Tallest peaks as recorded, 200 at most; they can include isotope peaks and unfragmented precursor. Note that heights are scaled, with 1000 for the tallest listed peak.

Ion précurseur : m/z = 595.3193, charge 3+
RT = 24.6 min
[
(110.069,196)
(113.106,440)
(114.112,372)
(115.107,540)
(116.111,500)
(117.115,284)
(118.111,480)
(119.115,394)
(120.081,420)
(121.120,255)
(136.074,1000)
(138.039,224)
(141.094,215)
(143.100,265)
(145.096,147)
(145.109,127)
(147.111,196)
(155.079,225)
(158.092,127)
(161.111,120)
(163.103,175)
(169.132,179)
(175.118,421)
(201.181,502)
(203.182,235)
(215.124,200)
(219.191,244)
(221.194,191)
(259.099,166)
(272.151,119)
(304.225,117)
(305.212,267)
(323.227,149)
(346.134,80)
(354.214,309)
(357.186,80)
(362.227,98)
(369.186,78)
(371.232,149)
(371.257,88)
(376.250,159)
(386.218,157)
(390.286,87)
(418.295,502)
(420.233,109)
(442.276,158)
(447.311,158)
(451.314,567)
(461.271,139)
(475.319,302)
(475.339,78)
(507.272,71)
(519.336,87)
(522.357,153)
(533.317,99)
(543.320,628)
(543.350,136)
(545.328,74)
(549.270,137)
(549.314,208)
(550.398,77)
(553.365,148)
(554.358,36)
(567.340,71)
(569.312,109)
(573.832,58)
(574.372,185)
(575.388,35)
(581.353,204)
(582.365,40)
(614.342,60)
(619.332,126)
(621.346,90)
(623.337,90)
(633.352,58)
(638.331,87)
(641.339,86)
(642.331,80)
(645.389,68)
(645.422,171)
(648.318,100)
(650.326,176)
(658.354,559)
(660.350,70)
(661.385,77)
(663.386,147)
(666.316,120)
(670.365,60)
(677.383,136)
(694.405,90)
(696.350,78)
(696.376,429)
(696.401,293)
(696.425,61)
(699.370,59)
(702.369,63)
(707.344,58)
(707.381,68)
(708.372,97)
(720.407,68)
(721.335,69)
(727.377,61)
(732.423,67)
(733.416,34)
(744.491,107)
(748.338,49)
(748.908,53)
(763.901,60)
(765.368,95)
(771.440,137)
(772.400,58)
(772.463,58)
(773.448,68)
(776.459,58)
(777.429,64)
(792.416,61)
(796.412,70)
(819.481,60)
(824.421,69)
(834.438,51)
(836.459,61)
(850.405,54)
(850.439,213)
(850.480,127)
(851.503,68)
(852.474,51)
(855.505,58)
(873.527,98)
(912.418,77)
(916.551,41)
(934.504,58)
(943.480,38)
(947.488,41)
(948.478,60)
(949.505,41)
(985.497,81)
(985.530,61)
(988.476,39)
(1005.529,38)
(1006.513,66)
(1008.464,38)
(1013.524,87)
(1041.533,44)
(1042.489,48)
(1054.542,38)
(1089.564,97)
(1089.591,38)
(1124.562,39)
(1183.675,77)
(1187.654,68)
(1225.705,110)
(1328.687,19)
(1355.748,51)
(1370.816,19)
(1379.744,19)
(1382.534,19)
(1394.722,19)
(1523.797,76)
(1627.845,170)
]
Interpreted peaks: reporter = 113.106 | reporter = 114.112 | reporter = 115.107 | reporter = 116.111 | reporter = 117.115 | reporter = 118.111 | reporter = 119.115 | reporter = 121.120 | imm Y = 136.074 | y1-NH3 = 158.092 | y1 = 175.118 | tag ion = 305.212 | y3-NH3 = 354.214 | y3 = 371.232 | y7++ = 386.218 | b1 = 418.295 | y4 = 442.276 | y5 = 543.320 | a2 = 553.365 | b2 = 581.353 | y6 = 658.354 | b3 = 696.376 | y7 = 771.440 | y8 = 934.504 | a6 = 985.530 | b6 = 1013.524
First choice: (+304.21)-LYDPGYLN(+0.98)TAPVR (high, 99%)
PTMs: an iTRAQ 8-plex tag on the N-terminus and deamidation on N8
Molecular formula: C75[13C]7H126N19[15N]O24
Calculated mass: 1782.9459 Da
Residues the ladder does not order: P4-G5, P11-V12

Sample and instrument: Species: Arachis hypogaea. The sample: run type: fraction series; material: shell; extract: high-pH reversed-phase peptide fraction; itraq channels: mixed treatment conditions. Protease for the digest: trypsin. Acquisition instrument: TripleTOF 5600.